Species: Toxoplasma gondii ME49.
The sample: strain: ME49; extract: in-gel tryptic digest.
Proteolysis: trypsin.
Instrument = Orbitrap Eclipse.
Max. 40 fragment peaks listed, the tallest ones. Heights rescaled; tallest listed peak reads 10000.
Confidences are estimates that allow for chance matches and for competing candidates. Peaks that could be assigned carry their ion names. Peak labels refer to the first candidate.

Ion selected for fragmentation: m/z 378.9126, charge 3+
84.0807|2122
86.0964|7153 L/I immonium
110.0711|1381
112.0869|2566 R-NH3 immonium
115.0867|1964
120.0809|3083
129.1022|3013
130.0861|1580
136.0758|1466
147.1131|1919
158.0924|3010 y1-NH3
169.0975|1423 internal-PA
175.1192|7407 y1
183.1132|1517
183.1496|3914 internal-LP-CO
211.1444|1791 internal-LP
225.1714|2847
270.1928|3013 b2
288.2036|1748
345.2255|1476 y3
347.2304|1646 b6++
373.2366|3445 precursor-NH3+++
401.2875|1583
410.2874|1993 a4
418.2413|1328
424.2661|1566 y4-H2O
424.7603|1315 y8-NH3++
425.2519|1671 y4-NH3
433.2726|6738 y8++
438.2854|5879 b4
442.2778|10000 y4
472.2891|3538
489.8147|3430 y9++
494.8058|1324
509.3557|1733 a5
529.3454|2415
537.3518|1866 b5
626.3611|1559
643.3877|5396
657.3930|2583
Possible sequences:
1. RLPAVRPLGR	99%
Mods: none | Molecular formula: C50H91N19O11 | Theoretical neutral mass: 1133.7145 Da | Intensity explained: 63% | Backbone bonds with an ion: 7 of 9 | Species: Toxoplasma gondii | Precursor neutral mass: 1133.716 Da